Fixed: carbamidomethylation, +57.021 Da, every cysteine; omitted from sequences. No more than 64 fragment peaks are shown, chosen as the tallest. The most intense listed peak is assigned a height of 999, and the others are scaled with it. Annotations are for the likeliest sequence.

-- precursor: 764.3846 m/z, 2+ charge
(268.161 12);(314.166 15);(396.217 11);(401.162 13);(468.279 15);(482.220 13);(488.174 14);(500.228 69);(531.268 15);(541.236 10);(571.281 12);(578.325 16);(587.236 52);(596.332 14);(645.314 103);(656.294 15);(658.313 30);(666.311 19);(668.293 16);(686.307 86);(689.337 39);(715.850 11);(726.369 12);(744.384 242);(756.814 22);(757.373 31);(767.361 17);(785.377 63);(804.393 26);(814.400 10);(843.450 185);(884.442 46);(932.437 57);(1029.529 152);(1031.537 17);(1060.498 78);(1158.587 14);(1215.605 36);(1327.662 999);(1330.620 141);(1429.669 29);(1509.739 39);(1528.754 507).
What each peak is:
| m/z | ion |
|---|---|
| 804.393 | y7+ |
| 932.437 | y9+ |
| 1060.498 | y10+ |
| 1327.662 | y13+ |
| 468.279 | b5+ |
| 596.332 | b6+ |
| 578.325 | b6-H2O+ |
Peptide: SLPGIQGADITDGQR
Confidence: low
Neutral mass: 1526.755 Da

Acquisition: This sample is of Periconia digitata origin. The sample: strain: Y3 (CNCM I-4278); material: mycelium. The digest was prepared with trypsin. The instrument used was timsTOF Pro.